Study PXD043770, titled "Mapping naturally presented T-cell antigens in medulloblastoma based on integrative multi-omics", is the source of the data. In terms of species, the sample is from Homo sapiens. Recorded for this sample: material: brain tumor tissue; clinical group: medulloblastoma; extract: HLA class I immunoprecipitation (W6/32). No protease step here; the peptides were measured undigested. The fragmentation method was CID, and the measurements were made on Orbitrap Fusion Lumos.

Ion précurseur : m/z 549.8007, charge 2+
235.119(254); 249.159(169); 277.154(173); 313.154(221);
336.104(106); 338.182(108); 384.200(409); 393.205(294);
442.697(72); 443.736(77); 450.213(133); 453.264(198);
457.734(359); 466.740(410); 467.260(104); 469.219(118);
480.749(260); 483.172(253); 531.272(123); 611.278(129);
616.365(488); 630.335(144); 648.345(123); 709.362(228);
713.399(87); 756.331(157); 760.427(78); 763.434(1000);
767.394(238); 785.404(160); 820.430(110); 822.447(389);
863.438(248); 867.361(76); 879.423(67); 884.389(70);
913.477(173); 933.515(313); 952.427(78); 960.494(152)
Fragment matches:
mz,ion
709.362,y6
822.447,y7
277.154,b2
933.515,b8
467.260,b8++
249.159,a2
Shortlist:
- IYINSRSVF (90%)
Mods: none
Precursor error: -0.1 ppm
Explained intensity: 16%
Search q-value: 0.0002
Organism: Homo sapiens
Order taken from the database: I1-Y2, N4-V8